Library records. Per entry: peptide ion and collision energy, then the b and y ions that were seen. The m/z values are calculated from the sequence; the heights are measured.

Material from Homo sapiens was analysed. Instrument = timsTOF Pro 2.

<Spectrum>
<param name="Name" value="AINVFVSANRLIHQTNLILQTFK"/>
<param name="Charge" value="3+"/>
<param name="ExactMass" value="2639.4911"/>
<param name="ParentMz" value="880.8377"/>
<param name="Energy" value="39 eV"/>
<mz_array>299.1714 395.2289 398.2398 523.2875 536.7985 545.3082 636.3715 644.3766 671.8775 718.4120 728.4196 749.4556 782.4413 802.4457 920.0336 955.5522 976.5826 999.0682 1003.0707 1048.6024 1059.6128 1072.5898 1077.6302 1122.1366 1123.6421 1171.6708 1174.1659 1205.6888 1228.6923 1247.7001 1298.7579 1342.7478</mz_array>
<intensity_array>54 40 51 46 36 53 42 43 52 31 48 34 32 100 12 36 35 33 60 47 42 25 15 42 51 45 41 36 42 34 21 17</intensity_array>
<label>"b3" "y3" "b4" "y4" "b10++" "b5" "y5" "b6" "y11++" "b13++" "y12++" "y6" "b14++" "b8" "y15++" "y16++" "y8" "y17++" "b18++" "y18++" "b19++" "b10" "y9" "y19++" "b20++" "y20++" "b21++" "y10" "y21++" "b22++" "b12" "y11"</label>
</Spectrum>

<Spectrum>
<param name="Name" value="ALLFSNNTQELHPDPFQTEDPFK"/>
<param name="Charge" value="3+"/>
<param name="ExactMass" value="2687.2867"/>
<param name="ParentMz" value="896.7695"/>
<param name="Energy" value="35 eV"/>
<mz_array>298.2125 391.2340 445.2809 506.2609 532.3130 635.3035 646.3559 684.8489 729.3384 736.3512 760.3988 785.8804 790.8888 861.4465 912.9494 914.4310 989.5051 1021.9763 1078.9978 1122.5138 1196.0480 1198.0637 1252.5901 1368.6907</mz_array>
<intensity_array>47 27 75 35 27 30 12 47 42 28 45 32 78 26 49 30 47 48 47 66 100 26 56 33</intensity_array>
<label>"b3" "y3" "b4" "y4" "b5" "y5" "b6" "b12++" "y12++" "y6" "b7" "y13++" "b14++" "b8" "b16++" "y15++" "b9" "y17++" "y18++" "y19++" "y20++" "b21++" "y21++" "b12"</label>
</Spectrum>

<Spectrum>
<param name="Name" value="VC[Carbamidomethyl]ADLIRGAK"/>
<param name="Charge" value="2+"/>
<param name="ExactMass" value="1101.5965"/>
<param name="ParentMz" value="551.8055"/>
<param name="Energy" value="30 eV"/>
<mz_array>260.1064 544.3566 657.4406 772.4676 828.4396 843.5047 956.4982 1003.5353</mz_array>
<intensity_array>55 60 85 25 7 100 44 53</intensity_array>
<label>"b2" "y5" "y6" "y7" "b7" "y8" "b9" "y9"</label>
</Spectrum>

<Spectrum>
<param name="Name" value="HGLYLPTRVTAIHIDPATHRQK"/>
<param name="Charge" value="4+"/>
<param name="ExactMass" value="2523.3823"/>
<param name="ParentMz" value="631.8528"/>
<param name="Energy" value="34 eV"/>
<mz_array>308.1717 370.7117 419.2381 431.2725 471.2350 476.7516 533.2936 568.3314 584.3191 601.8231 605.3406 661.8826 669.3791 730.4120 740.4162 786.9541 837.4689 844.4676 928.5125 952.4959 971.0425 1027.5845 1047.5658 1065.5800 1322.7579</mz_array>
<intensity_array>24 58 66 36 40 42 56 31 19 56 65 54 56 39 59 49 100 48 53 45 23 39 28 33 40</intensity_array>
<label>"b3" "y6++" "y7++" "y3" "b4" "y8++" "y9++" "y4" "b5" "y10++" "b11++" "b12++" "y5" "b13++" "y6" "b14++" "y7" "b15++" "b17++" "y8" "y17++" "y18++" "b19++" "y9" "b12"</label>
</Spectrum>

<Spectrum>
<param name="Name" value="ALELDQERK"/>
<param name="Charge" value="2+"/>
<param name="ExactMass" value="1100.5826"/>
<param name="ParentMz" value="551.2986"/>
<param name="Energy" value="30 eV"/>
<mz_array>560.3151 675.3420 788.4261 917.4687 1030.5527</mz_array>
<intensity_array>62 46 100 53 28</intensity_array>
<label>"y4" "y5" "y6" "y7" "y8"</label>
</Spectrum>

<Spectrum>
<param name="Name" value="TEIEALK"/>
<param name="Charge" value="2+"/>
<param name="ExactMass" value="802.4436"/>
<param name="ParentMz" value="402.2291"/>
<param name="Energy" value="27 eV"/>
<mz_array>231.0975 331.2340 344.1816 460.2766 473.2242 573.3607 702.4033</mz_array>
<intensity_array>32 43 38 34 28 100 47</intensity_array>
<label>"b2" "y3" "b3" "y4" "b4" "y5" "y6"</label>
</Spectrum>

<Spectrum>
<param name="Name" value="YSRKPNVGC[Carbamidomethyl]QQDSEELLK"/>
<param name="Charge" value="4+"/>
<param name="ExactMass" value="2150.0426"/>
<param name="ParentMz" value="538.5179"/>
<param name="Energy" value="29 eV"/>
<mz_array>423.2350 451.7458 502.3235 531.7611 535.2987 595.7904 631.3661 632.3515 659.8197 718.3981 746.3944 760.8492 833.4251 845.4628 961.4836 1190.5735</mz_array>
<intensity_array>30 60 24 39 18 67 23 37 48 100 10 45 39 25 13 12</intensity_array>
<label>"b7++" "b8++" "y4" "b9++" "b4" "b10++" "y5" "b5" "b11++" "y6" "b6" "b13++" "y7" "b7" "y8" "b10"</label>
</Spectrum>